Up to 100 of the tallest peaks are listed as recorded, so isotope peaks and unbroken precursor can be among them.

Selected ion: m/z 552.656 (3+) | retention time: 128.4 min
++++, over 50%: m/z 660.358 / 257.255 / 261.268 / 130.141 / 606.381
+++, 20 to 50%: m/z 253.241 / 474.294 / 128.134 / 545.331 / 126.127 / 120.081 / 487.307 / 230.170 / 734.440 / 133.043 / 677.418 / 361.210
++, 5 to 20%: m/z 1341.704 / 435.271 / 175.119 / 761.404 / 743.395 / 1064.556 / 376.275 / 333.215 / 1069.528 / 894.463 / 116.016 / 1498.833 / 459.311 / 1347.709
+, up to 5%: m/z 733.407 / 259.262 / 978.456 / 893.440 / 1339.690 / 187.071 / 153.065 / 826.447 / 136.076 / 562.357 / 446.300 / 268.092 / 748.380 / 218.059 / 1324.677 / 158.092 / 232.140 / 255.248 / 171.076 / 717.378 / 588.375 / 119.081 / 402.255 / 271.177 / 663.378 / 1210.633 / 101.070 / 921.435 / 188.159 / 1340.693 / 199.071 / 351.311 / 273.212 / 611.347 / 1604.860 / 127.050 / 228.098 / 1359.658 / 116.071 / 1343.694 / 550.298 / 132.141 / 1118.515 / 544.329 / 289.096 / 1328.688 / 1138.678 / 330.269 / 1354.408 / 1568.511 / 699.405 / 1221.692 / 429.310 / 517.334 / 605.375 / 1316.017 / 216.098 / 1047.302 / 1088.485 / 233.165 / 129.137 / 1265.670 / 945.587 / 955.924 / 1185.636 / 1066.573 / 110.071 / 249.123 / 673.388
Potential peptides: {"(+229.16)-K(+229.16)NEYLDFLR": "99%"}
Bond coverage: 6 of 8 | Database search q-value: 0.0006 | Precursor neutral mass: 1654.946 Da | Residues whose order the peaks leave open: N2-E3, F7-L8
Explained peaks: immonium F 120.081, tag reporter 126.127, tag reporter 128.134, tag reporter 129.137, tag reporter 130.141, immonium Y 136.076, y1-NH3 158.092, y1 175.119, tag ion 230.170, y2-NH3 271.177, y3 435.271, y4 550.298, b6++ 611.347, y5 663.378, y6 826.447, y8 1069.528, b6 1221.692

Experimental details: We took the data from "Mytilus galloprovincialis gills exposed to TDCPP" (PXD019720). The sample comes from Mytilus galloprovincialis. Digestion was done with trypsin. Run on LTQ Orbitrap Elite.